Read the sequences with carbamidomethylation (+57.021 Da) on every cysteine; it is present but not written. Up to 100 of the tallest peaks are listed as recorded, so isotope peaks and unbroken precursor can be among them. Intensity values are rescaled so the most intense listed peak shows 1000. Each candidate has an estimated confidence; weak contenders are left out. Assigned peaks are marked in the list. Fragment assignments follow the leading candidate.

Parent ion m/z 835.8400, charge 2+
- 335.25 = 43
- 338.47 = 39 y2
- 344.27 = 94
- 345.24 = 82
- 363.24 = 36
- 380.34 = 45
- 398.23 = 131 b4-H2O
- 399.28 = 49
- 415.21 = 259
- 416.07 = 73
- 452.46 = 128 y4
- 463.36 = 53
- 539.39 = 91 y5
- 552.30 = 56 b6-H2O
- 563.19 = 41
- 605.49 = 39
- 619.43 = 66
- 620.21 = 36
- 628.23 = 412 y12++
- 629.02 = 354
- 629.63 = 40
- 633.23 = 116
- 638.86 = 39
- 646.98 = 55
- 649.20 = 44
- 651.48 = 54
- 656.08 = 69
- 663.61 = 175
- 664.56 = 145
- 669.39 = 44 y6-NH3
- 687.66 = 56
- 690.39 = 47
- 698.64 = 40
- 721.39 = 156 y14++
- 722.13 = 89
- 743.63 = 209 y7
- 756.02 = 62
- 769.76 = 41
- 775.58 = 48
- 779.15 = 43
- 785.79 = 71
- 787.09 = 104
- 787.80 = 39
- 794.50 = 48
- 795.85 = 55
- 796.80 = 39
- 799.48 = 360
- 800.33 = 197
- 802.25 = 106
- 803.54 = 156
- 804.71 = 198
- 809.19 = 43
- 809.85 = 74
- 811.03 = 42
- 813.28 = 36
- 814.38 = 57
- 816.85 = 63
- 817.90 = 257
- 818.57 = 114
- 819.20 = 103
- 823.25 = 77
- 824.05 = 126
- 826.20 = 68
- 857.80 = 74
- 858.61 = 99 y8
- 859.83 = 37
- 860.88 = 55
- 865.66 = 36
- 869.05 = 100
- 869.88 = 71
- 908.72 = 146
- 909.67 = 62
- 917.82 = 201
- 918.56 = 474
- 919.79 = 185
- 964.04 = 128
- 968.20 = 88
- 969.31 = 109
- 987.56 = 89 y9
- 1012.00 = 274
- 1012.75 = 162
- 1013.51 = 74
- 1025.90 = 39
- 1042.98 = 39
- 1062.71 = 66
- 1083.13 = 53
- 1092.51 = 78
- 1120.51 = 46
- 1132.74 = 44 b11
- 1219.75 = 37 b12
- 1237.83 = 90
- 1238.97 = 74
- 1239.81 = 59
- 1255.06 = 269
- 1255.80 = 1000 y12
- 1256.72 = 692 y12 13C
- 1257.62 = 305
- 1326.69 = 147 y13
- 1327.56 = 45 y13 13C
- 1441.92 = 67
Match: NN(deam)DAPGNEN(deam)GFSGGYR
Confidence: leaning, 65%
Alternative assignments: N(deam)NDAPGNEN(deam)GFSGGYR (doubtful, 20%); NNDAPGN(deam)EN(deam)GFSGGYR (doubtful, 10%)
From protein: RGG repeats nuclear RNA binding protein C (RGGC, Q9LVT8); Protein positions: 89-104; Protein's organism: Arabidopsis thaliana; Neutral mass: 1669.665 Da

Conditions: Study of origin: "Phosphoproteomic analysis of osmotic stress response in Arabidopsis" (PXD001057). Source organism: Arabidopsis thaliana. Seedlings grown in liquid culture 10 d with 14N or 15N nitrogen; mixed 1:1 (treated/control); soluble proteins methanol/chloroform precipitated, trypsin digested, SCX fractionated, TiO2 phosphopeptide enrichment, LC-MS/MS on LTQ Orbitrap. Sample conditions: strain: Columbia-0; genotype: wild type; time: 10 d growth, 5 min treatment; medium: modified Murashige and Skoog liquid medium with 1% sucrose; extract: soluble fraction, phosphopeptides enriched by TiO2; fraction: SCX fraction 8. Which instrument? LTQ Orbitrap. Fragments were measured at unit resolution, so match them within 0.5 m/z.